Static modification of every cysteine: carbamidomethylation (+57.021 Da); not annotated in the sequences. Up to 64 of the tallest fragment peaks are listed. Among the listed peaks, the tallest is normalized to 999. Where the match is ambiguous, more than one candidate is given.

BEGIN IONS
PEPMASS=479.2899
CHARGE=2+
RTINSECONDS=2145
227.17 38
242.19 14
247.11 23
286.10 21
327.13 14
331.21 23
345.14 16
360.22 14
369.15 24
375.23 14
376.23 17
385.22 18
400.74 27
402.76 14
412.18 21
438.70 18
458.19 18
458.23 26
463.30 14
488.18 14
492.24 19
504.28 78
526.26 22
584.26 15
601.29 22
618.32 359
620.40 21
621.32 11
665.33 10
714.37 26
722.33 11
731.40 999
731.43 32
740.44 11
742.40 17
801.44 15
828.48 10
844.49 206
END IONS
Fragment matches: 375.23 = y3; 504.28 = y4; 618.32 = y5; 731.40 = y6; 844.49 = y7; 227.17 = b2; 601.29 = y5-NH3; 714.37 = y6-NH3; 327.13 = int(NET-H2O); 345.14 = int(NET)
Sequence: IIINETVR
Certainty: 0.99
Chemical formula: C42H76N12O13
Calculated mass: 956.5655 Da
Precursor mass error: -0.2 ppm
Share of listed intensity explained: 78%
Residues the ladder does not order: T6-R8

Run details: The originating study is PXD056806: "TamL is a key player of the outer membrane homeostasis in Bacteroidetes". The sample derives from Flavobacterium johnsoniae. Recorded for this sample: medium: CYE medium. Peptides were generated by digestion with trypsin. The instrument used was timsTOF Pro.